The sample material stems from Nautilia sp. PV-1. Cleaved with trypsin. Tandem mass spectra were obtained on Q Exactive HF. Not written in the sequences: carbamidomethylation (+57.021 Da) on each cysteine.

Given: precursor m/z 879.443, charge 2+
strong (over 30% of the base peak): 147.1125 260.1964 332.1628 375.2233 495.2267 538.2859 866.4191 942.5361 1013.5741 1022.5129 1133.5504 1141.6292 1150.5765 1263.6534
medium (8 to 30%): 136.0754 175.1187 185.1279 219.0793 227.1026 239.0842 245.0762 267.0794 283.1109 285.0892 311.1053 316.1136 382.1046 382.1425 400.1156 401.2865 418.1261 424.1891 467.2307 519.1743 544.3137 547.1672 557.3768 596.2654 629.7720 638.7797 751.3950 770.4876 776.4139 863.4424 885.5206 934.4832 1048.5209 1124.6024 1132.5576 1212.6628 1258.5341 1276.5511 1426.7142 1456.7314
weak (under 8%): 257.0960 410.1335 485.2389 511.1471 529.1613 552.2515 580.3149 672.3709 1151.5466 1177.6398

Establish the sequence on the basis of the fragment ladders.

The precursor ion (m/z 879.443, charge 2+) has a neutral mass of 1756.871 Da.

y ladder (C-terminus first), start = water + proton (19.018):
y1 147.1125: +128.0947 = K
y2 260.1964: +113.0839 = L/I
y3 375.2233: +115.0269 = D
y4 538.2859: +163.0626 = Y
y6 751.3950: +213.1091 = possibly G + R, or N + V
y7 866.4191: +115.0241 = D
y? 1022.5129: +156.0938 = possibly R, or G + V
y? 1150.5765: +128.0636 = Q
y? 1263.6534: +113.0769 = L/I
y? 1426.7142: +163.0608 = Y
Difference between MH+ and the last y ion: 331.16 = residues not identified by this step

Beginning at a proton (1.007), read the b ions from the N-terminus:
b2 185.1279: +184.1206 = possibly A + L/I
b3 332.1628: +147.0349 = M(+15.99)
b4 495.2267: +163.0639 = Y

What the steps support is <184.1206>M(ox)YLQ<156.0938>D<213.1091>YDLK; they leave the rest open. L stands for leucine or isoleucine, which have the same mass.

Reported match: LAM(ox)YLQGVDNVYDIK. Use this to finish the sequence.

The gap of 184.1206 is LA, calculated 184.121.
The gap of 156.0938 is GV, calculated 156.090.
The gap of 213.1091 is NV, calculated 213.111.
Peptide mass: 1756.871 Da (calculated).

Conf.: 0.99
Ions assigned: 147.1125 -> y1; 260.1964 -> y2; 375.2233 -> y3; 538.2859 -> y4; 751.3950 -> y6; 866.4191 -> y7; 1022.5129 -> y9; 1150.5765 -> y10; 1263.6534 -> y11; 1426.7142 -> y12; 185.1279 -> b2; 332.1628 -> b3; 495.2267 -> b4; 1132.5576 -> y10-H2O; 1133.5504 -> y10-NH3; 544.3137 -> b5-CH4SO; 672.3709 -> b6-CH4SO; 467.2307 -> a4; 382.1425 -> internal-AM(ox)Y; 424.1891 -> internal-M(ox)YL; 552.2515 -> internal-M(ox)YLQ; 136.0754 -> imm. Y